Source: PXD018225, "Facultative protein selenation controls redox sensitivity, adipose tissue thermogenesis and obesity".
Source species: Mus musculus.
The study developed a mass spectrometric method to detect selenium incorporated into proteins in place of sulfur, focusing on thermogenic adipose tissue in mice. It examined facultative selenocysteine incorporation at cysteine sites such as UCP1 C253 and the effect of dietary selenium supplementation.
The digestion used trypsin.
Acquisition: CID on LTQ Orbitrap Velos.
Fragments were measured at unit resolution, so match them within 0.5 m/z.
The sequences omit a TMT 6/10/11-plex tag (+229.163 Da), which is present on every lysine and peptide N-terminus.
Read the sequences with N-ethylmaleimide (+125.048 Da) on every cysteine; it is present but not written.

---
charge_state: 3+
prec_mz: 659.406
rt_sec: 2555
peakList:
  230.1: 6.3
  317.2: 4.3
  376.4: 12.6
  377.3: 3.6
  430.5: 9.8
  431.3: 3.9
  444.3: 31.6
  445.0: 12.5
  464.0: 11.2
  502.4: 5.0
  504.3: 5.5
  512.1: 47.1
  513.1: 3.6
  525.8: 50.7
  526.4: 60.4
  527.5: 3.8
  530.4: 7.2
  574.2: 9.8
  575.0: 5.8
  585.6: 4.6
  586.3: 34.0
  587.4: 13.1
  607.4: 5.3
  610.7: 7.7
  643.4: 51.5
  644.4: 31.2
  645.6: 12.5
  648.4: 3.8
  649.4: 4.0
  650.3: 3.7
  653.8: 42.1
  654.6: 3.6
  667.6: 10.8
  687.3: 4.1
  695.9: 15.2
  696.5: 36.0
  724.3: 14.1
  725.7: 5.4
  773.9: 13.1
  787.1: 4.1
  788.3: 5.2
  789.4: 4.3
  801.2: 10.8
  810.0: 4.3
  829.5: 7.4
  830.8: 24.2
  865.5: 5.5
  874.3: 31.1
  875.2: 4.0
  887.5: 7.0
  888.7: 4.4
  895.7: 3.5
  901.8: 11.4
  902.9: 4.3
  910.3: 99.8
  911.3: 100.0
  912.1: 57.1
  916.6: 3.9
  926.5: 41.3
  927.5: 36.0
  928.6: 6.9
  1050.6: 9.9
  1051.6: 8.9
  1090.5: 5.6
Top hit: SNVKYPWGPLK [very strong]
PTMs: only the fixed ones; Theoretical neutral mass: 1975.1864 Da; Backbone bonds with an ion: 9 of 10; Protein: Atrial natriuretic peptide receptor 3 (Npr3, P70180); Protein's organism: Mus musculus; Observed mass: 1975.196 Da
Peak labels:
317.2 b(1)
376.4 y(1)
377.3 y(1) 13C
431.3 b(2)
444.3 b(4)(2+)
464.0 y(6)(2+)
502.4 a(3)
525.8 b(5)(2+)
530.4 b(3)
574.2 b(6)(2+)
586.3 y(3)
587.4 y(3) 13C
643.4 y(4)
653.8 precursor-H2O(3+)
667.6 b(7)(2+)
695.9 b(8)(2+)
724.3 y(8)(2+)
773.9 y(9)(2+)
801.2 b(10)(2+)
829.5 y(5)
830.8 y(10)(2+)
887.5 b(4)
888.7 b(4) 13C
926.5 y(6)
1050.6 b(5)